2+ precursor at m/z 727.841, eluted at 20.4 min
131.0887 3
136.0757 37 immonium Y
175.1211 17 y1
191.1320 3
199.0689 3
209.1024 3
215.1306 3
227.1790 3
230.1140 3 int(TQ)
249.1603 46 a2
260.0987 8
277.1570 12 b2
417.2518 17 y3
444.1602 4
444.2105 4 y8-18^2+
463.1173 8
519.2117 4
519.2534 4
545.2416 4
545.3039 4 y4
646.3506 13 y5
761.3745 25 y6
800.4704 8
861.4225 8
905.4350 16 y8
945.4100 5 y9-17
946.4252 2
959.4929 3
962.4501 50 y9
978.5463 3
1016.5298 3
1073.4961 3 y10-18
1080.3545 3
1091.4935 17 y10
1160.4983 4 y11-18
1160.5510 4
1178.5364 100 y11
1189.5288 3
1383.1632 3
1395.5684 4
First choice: YISEGGSDTQLER
Reliability: 0.99
Next best: nothing close
PTMs: none
Calculated monoisotopic mass: 1453.6685 Da
Intensity explained: 79%
Backbone bonds with an ion: 9 of 12
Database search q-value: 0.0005
Observed mass: 1453.667 Da

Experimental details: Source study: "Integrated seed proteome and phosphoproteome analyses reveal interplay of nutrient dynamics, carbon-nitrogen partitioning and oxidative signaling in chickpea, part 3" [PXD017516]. The sample under study is from Cicer arietinum. Proteolysis: trypsin. Instrument for these spectra: TripleTOF 6600.